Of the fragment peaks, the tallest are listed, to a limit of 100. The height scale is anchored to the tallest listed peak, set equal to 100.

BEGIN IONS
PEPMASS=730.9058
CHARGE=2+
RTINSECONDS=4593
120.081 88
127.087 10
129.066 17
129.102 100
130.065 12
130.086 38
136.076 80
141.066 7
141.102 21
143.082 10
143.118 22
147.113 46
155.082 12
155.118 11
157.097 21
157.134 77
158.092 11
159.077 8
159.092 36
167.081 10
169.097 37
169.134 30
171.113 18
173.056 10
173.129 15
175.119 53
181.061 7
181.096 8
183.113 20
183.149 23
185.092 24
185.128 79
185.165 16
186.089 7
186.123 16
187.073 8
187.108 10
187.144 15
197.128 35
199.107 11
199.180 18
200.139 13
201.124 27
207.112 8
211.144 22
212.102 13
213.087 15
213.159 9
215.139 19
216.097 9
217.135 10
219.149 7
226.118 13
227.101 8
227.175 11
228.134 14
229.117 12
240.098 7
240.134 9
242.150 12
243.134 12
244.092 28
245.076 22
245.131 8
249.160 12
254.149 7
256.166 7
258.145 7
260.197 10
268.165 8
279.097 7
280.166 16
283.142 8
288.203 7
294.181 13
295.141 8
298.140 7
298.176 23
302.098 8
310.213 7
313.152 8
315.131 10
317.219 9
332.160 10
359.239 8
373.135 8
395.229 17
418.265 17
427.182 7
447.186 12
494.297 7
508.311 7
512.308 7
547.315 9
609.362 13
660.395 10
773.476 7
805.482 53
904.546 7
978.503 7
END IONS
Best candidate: LAAGDEVPVTLTFK, very strong
Modifications: none
Elemental formula: C67H109N15O21
Monoisotopic mass: 1459.7922 Da
Error: +3.3 ppm
Matched intensity: 36%
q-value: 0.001
From protein: Copper chaperone PCu(A)C (BN381_80209, R4Z424)
Protein positions: 163-176
Precursor neutral mass: 1459.797 Da
Residues the ladder does not order: L1-A2, G4-E6, P8-V9
Matched peaks: {"imm(F)": 120.081, "y1-H2O": 129.102, "y1-NH3": 130.086, "y1": 147.113, "a2": 157.134, "b2": 185.128, "internal-AGD": 244.092, "b3": 256.166, "internal-PVT-H2O": 280.166, "y2": 294.181, "internal-PVT": 298.176, "internal-GDE": 302.098, "internal-AAGD": 315.131, "internal-AGDE": 373.135, "y3": 395.229, "y4": 508.311, "internal-PVTLT": 512.308, "y5": 609.362, "y7": 805.482, "y8": 904.546}

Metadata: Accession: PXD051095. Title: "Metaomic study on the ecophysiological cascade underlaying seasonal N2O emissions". The sample: organism: wastewater treatment plant microbial community; extract: total protein, tryptic peptides. Digestion enzyme: trypsin. The instrument was Q Exactive Plus, and the fragmentation method was HCD.